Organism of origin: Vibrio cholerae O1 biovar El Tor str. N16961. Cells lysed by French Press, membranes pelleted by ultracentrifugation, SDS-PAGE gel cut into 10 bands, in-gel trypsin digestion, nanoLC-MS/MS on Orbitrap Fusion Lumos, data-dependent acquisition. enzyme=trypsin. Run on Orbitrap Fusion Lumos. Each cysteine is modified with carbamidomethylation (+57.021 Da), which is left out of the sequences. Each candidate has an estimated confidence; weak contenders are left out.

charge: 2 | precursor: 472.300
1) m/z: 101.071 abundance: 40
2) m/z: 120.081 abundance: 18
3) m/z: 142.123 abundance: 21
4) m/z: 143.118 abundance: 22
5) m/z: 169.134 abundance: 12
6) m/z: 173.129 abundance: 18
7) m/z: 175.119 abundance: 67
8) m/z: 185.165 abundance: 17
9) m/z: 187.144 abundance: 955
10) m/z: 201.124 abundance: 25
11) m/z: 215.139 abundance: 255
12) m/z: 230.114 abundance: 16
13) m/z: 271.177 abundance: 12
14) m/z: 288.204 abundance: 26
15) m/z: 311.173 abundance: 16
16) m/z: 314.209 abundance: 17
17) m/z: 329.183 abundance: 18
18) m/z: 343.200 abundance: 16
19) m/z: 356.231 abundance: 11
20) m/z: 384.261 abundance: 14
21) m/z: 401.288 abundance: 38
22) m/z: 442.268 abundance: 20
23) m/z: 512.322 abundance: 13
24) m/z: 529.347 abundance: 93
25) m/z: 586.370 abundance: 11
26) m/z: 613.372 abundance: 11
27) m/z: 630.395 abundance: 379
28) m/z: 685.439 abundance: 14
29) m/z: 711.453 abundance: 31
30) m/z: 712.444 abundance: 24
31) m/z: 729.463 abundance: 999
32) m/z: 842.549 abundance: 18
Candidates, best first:
1. TIVTQLIR, confident, 99%
Elemental formula: C42H78N12O12; Monoisotopic mass: 942.5862 Da; Cleavages seen: 7 of 7; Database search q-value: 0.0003; Protein match: glycerol-3-phosphate dehydrogenase (VC_A0747, Q9KLJ7); Residues: 172-179; Protein's organism: Vibrio cholerae
Identified fragments: 175.119 is y1 | 288.204 is y2 | 401.288 is y3 | 529.347 is y4 | 630.395 is y5 | 729.463 is y6 | 842.549 is y7 | 215.139 is b2 | 314.209 is b3 | 271.177 is y2-NH3 | 384.261 is y3-NH3 | 512.322 is y4-NH3 | 613.372 is y5-NH3 | 711.453 is y6-H2O | 712.444 is y6-NH3 | 356.231 is y6-H2O 2+ | 187.144 is a2 | 173.129 is int(VT-CO) | 201.124 is int(VT) | 230.114 is int(TQ) | 311.173 is int(VTQ-H2O) | 329.183 is int(VTQ) | 343.200 is int(TQL) | 442.268 is int(IVTQ) | 101.071 is imm(Q)